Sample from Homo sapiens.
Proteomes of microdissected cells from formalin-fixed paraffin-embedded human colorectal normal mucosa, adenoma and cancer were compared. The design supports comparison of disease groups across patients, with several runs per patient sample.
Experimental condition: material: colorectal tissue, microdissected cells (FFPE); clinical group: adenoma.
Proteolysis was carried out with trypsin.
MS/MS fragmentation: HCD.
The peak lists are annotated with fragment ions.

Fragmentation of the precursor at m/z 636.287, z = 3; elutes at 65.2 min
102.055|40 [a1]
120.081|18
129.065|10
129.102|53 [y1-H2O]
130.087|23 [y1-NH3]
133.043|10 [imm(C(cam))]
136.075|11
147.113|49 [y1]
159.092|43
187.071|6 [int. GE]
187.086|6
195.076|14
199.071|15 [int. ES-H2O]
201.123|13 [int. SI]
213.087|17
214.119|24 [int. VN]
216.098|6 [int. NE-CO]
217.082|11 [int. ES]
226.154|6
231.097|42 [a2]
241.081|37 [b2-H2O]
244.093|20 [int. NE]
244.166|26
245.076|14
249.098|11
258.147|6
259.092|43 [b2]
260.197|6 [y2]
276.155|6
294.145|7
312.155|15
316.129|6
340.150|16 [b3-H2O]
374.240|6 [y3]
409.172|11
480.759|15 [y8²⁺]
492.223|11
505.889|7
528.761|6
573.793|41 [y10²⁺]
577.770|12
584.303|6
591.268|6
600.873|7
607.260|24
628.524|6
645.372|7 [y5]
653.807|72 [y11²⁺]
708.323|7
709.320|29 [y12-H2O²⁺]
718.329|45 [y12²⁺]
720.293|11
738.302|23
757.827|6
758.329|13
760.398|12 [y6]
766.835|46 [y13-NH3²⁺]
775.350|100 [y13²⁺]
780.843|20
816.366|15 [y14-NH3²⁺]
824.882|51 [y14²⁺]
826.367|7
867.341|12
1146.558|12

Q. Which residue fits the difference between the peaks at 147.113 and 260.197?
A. gap=113.084; residue=leucine or isoleucine (L/I); residue mass=113.084

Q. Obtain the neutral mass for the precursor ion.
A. Mass (neutral) 1905.839 Da, computed as (m/z − 1.00728) × 3.

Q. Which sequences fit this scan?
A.
- EEVNEC[Carbamidomethyl]GESIDRN[Deamidated]NLK (confidence 0.85)
- EEVNEC[Carbamidomethyl]GESIDRNN[Deamidated]LK (confidence 0.10)
Too few site-determining ions to place the modification firmly.

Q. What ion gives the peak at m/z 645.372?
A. That peak, m/z 645.372, is y5: the last 5 residues (RNNLK), charge 1+.

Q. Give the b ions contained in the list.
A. b2.